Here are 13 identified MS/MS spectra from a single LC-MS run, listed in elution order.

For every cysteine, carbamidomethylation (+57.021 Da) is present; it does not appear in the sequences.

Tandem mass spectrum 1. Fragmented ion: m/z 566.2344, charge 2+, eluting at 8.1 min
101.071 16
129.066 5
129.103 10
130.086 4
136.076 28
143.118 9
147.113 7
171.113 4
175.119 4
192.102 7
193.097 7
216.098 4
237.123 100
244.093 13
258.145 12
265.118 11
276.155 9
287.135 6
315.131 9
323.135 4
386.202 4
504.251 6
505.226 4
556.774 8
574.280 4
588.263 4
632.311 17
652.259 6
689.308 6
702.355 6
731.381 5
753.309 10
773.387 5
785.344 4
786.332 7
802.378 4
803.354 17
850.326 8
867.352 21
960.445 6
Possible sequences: {"TYNTM[Oxidation]NDEK": "confident"}
Formula: C45H70N12O20S
Calculated monoisotopic mass: 1130.4550 Da
Precursor neutral mass: 1130.454 Da
Order taken from the database: T1-Y2, N6-D7
Peak identities: y1-H2O (129.103), y1-NH3 (130.086), imm Y (136.076), y1 (147.113), int NT (216.098), a2 (237.123), y2-H2O (258.145), b2 (265.118), y2 (276.155), y4 (505.226), y5-CH4SO (588.263), y5 (652.259), y6-CH4SO (689.308), y6 (753.309), y7-CH4SO (803.354), y7-NH3 (850.326), y7 (867.352)

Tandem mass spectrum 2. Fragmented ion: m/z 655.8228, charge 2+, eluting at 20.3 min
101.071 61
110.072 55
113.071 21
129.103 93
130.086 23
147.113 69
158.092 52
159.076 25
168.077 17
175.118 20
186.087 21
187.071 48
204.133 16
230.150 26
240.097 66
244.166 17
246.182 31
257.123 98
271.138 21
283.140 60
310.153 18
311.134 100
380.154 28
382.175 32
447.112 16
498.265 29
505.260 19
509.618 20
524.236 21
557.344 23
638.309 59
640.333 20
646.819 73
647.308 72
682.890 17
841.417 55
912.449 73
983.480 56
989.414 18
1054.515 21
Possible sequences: {"QGAAAASNAAHDVK": "confident"}
Formula: C53H87N19O20
Calculated monoisotopic mass: 1309.6375 Da
Precursor neutral mass: 1309.631 Da
Order taken from the database: Q1-G2, S7-N8, H11-D12
Peak identities: a1 (101.071), imm H (110.072), y1-H2O (129.103), y1-NH3 (130.086), y1 (147.113), a2 (158.092), int AS (159.076), b2-H2O (168.077), b2 (186.087), b3-NH3 (240.097), y2 (246.182), b3 (257.123), int GAAA (271.138), b4-H2O (310.153), b4-NH3 (311.134), b5-NH3 (382.175), y4 (498.265), b12-H2O^2 (524.236), y6 (640.333), precursor-H2O^2 (646.819), precursor-NH3^2 (647.308), y8 (841.417), y9 (912.449), y10 (983.480), y11 (1054.515)

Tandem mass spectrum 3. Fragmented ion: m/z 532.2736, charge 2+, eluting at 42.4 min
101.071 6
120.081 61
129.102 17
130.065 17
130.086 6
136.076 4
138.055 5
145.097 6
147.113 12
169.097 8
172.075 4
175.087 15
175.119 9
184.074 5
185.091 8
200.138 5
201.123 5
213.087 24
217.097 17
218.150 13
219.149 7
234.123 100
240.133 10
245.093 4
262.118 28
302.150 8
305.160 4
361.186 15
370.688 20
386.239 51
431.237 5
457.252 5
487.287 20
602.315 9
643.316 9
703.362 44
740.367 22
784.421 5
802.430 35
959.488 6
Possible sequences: {"NFVTDTPAAK": "confident"}
Formula: C47H74N12O16
Calculated monoisotopic mass: 1062.5346 Da
Precursor neutral mass: 1062.533 Da
Order taken from the database: N1-F2, P7-A8
Peak identities: imm F (120.081), y1-H2O (129.102), y1-NH3 (130.086), y1 (147.113), int PA (169.097), y2-H2O (200.138), y2-NH3 (201.123), y2 (218.150), a2 (234.123), int PAA (240.133), b2-NH3 (245.093), b2 (262.118), b3 (361.186), y4 (386.239), y5 (487.287), y6 (602.315), y7 (703.362), y8-H2O (784.421), y8 (802.430)

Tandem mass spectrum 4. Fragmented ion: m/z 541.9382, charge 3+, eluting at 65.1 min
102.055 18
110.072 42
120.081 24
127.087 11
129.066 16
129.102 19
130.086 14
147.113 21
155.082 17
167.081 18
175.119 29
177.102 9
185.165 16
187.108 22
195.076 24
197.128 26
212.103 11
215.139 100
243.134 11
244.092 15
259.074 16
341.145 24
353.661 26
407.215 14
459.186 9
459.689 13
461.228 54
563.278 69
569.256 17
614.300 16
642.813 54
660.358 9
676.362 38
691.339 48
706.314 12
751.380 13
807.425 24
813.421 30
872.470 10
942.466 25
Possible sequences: {"EIPGGEVEHLGTTER": "confident"}
Formula: C68H110N20O26
Calculated monoisotopic mass: 1622.7900 Da
Precursor neutral mass: 1622.793 Da
Order taken from the database: E1-I2, G5-V7, G11-E14
Peak identities: a1 (102.055), imm H (110.072), int PG-CO (127.087), int PG (155.082), y1 (175.119), int PGG (212.103), a2 (215.139), b2 (243.134), int GGE (244.092), int PGGE (341.145), y7^2 (407.215), y13^3 (461.228), y5 (563.278), int PGGEVE (569.256), y11^2 (614.300), y12^2 (642.813), y6 (676.362), y13^2 (691.339), y7 (813.421), y8 (942.466)

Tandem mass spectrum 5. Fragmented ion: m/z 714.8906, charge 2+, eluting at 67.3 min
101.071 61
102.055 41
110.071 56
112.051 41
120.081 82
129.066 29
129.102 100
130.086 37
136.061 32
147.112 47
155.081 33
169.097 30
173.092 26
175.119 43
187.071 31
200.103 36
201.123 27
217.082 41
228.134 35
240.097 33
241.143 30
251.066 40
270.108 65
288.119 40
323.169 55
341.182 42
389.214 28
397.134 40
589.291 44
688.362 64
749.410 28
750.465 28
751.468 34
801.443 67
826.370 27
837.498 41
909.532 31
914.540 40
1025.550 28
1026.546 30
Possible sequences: {"EGTVQLIVAENQK": "confident"}
Formula: C61H105N17O22
Calculated monoisotopic mass: 1427.7620 Da
Precursor neutral mass: 1427.767 Da
Order taken from the database: E1-G2, V4-L6, A9-E10, N11-Q12
Peak identities: imm Q (101.071), a1 (102.055), y1-H2O (129.102), y1-NH3 (130.086), y1 (147.112), b2 (187.071), b3-H2O (270.108), b3 (288.119), y3 (389.214), y5 (589.291), y6 (688.362), y7 (801.443)

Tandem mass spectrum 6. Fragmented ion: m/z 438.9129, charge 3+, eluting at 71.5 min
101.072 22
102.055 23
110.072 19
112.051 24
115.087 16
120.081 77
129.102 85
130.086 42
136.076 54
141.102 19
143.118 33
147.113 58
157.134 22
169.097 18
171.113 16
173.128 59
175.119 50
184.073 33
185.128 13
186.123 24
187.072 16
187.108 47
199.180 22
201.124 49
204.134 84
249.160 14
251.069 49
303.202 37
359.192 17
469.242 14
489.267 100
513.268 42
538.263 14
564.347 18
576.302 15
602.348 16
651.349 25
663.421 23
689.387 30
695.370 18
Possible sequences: {"KTEPGLSLGEVGK": "confident"}
Formula: C57H99N15O20
Calculated monoisotopic mass: 1313.7191 Da
Precursor neutral mass: 1313.717 Da
Order taken from the database: K1-E3, P4-G5, G9-E10
Peak identities: imm E (102.055), y1-H2O (129.102), y1-NH3 (130.086), y1 (147.113), y2-H2O (186.123), y2-NH3 (187.108), y2 (204.134), y3 (303.202), b3 (359.192), y5 (489.267), b5 (513.268), b12-NH3^2 (576.302), y6 (602.348), y7 (689.387), b7-H2O (695.370)

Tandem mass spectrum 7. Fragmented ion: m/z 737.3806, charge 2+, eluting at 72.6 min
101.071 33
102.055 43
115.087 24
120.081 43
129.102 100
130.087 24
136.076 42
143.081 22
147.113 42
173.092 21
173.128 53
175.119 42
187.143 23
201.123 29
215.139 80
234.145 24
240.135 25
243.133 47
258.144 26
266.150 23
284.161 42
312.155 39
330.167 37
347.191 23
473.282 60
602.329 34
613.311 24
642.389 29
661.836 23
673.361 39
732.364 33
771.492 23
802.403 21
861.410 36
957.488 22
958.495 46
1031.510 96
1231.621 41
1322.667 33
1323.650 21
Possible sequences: {"LESIGLENTVENR": "confident"}
Formula: C61H104N18O24
Calculated monoisotopic mass: 1472.7471 Da
Precursor neutral mass: 1472.747 Da
Order taken from the database: L1-E2, G5-L6, N8-T9, V10-N12
Peak identities: imm E (102.055), y1 (175.119), a2 (215.139), int SIG-H2O (240.135), b2 (243.133), int SIG (258.144), b3-H2O (312.155), b3 (330.167), y6 (732.364), y7 (861.410), b9 (957.488), y9 (1031.510), y11 (1231.621)

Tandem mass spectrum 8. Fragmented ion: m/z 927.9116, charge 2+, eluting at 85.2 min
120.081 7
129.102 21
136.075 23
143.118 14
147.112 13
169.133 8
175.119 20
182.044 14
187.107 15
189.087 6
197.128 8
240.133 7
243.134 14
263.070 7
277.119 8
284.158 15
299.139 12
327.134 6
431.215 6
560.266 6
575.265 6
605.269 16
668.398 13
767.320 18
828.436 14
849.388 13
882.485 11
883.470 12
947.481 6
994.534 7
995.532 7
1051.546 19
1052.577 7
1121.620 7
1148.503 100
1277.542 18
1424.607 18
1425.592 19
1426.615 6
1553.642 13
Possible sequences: {"TSIEFEPSDVTEDETR": "probable"}
Formula: C77H119N19O34
Calculated monoisotopic mass: 1853.8167 Da
Precursor neutral mass: 1853.809 Da
Order taken from the database: T1-S2, P7-D9, V10-T15
Peak identities: imm F (120.081), y1 (175.119), b2 (189.087), b3-H2O (284.158), b4 (431.215), b5-H2O (560.266), y7 (849.388), y10 (1148.503), y11 (1277.542), y12 (1424.607), y13 (1553.642)

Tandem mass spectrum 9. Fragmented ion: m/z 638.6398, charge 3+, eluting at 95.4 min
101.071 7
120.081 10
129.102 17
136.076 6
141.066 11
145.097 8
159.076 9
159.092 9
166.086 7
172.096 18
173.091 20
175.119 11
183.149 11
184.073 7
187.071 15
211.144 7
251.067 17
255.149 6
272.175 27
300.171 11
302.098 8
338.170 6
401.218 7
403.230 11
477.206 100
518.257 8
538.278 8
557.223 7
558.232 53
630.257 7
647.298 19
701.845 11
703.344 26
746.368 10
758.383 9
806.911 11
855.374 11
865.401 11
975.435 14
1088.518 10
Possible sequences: {"ADDPLADKLNDVEDVER": "confident"}
Formula: C79H128N22O33
Calculated monoisotopic mass: 1912.9014 Da
Precursor neutral mass: 1912.898 Da
Order taken from the database: A1-D2, A6-K8, N10-D11, V15-E16
Peak identities: a2 (159.076), y1 (175.119), b2 (187.071), b3 (302.098), y3 (403.230), y4 (518.257), y14^3 (538.278), y5 (647.298), y12^2 (701.845), y6 (746.368), y13^2 (758.383), y14^2 (806.911), y8 (975.435), y9 (1088.518)

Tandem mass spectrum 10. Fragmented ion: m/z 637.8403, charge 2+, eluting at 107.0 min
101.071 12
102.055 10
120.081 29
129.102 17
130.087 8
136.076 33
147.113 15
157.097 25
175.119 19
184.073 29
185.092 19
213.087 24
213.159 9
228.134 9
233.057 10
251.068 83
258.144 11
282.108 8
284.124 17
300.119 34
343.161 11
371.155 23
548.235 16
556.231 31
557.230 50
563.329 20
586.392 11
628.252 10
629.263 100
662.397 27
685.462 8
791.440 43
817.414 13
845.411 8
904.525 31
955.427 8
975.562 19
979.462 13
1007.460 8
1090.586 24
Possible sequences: {"SPDALEVFQIR": "confident"}
Formula: C57H91N15O18
Calculated monoisotopic mass: 1273.6667 Da
Precursor neutral mass: 1273.666 Da
Order taken from the database: S1-P2, F8-I10
Peak identities: imm Q (101.071), imm E (102.055), imm F (120.081), a2 (157.097), y1 (175.119), b2 (185.092), b3-H2O (282.108), int PDA (284.124), b3 (300.119), a4 (343.161), b4 (371.155), y4 (563.329), y5 (662.397), y6 (791.440), y7 (904.525), y8 (975.562), y9 (1090.586)

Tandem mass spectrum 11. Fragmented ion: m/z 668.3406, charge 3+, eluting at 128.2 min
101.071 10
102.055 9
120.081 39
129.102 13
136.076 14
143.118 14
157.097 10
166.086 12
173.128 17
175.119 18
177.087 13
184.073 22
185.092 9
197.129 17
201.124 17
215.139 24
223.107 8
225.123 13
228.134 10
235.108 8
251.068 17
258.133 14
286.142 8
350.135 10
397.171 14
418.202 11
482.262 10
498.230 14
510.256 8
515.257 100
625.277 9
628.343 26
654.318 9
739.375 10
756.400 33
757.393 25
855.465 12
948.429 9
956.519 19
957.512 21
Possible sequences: {"ELDGIDYAAVTVQLPGGER": "probable"}
Formula: C87H139N23O31
Calculated monoisotopic mass: 2002.0007 Da
Precursor neutral mass: 2002.000 Da
Order taken from the database: E1-A9, G16-E18
Peak identities: imm Q (101.071), a1 (102.055), imm Y (136.076), int VT-CO (173.128), y1 (175.119), int VT (201.124), a2 (215.139), b2-H2O (225.123), int VQ (228.134), int YA (235.108), y5^2 (258.133), int LDG (286.142), int DYA (350.135), b4-H2O (397.171), y4 (418.202), y5-NH3 (498.230), b5-H2O (510.256), y5 (515.257), b6-H2O (625.277), y6 (628.343), y7-NH3 (739.375), y7 (756.400), y8 (855.465), b9 (948.429), y9 (956.519)

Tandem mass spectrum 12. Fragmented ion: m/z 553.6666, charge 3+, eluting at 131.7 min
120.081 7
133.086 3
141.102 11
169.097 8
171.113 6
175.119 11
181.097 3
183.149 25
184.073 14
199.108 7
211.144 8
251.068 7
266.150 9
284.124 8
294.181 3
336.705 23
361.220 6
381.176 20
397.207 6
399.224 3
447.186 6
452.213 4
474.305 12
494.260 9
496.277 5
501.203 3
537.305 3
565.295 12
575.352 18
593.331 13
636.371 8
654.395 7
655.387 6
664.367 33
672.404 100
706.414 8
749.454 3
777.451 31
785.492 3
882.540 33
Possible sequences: {"APPADLVIPIPTISVR": "confident"}
Formula: C77H131N19O21
Calculated monoisotopic mass: 1657.9767 Da
Precursor neutral mass: 1657.978 Da
Order taken from the database: A1-P2, A4-D5, S14-V15
Peak identities: a2 (141.102), b2 (169.097), int PT-CO (171.113), y1 (175.119), int PT-H2O (181.097), int IP-CO (183.149), int PT (199.108), int IP (211.144), b3 (266.150), int PAD (284.124), y6^2 (336.705), y3 (361.220), int PPAD (381.176), int PADL (397.207), int ADLV (399.224), b5 (452.213), y4 (474.305), int PPADL (494.260), int PADLV (496.277), a6 (537.305), b6 (565.295), y5 (575.352), int PPADLV (593.331), a7 (636.371), y6-H2O (654.395), b7 (664.367), y6 (672.404), a8 (749.454), b8 (777.451), y7 (785.492), y8 (882.540)

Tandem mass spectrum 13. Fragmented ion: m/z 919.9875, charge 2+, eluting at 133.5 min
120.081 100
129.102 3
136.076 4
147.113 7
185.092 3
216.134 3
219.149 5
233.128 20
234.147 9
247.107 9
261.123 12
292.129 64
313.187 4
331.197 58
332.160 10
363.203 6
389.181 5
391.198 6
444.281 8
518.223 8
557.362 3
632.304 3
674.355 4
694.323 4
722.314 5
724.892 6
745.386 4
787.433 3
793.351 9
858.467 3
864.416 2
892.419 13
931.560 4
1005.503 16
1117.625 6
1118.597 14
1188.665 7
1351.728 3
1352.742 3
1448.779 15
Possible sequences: {"SGFVPYAGEGFAVLIPSK": "confident"}
Formula: C88H131N19O24
Calculated monoisotopic mass: 1837.9614 Da
Precursor neutral mass: 1837.960 Da
Order taken from the database: S1-F3, G8-E9, G10-V13
Peak identities: imm F (120.081), y1-H2O (129.102), imm Y (136.076), y1 (147.113), int PS (185.092), y2-H2O (216.134), int PY-CO (233.128), y2 (234.147), int PY (261.123), b3 (292.129), y3-H2O (313.187), y3 (331.197), int PYA (332.160), a4 (363.203), int PYAG (389.181), b4 (391.198), y4 (444.281), int PYAGE (518.223), y5 (557.362), y14^2 (724.892), y9 (931.560), y11 (1117.625), y12 (1188.665), y13 (1351.728), y13 13C (1352.742), y14 (1448.779)

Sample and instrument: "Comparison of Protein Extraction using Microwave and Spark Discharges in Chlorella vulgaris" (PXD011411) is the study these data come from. Organism of origin: Chlorella vulgaris. The study compares protein extraction from the green alga Chlorella vulgaris by classical microwave treatment and by a self-developed spark discharge (plasma), and looks at protein modifications to judge which method is gentler. Proteins were recovered from the supernatant and the pellet, processed either directly after treatment or after 2 h incubation on ice. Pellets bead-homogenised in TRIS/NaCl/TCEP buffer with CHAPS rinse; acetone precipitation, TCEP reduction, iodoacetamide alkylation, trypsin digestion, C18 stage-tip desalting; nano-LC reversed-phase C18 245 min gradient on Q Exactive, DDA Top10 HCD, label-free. Conditions of this sample: material: whole cells; treatment: spark discharge; extract: pellet; time: directly processed. Digest: trypsin. Instrument: Q Exactive, HCD.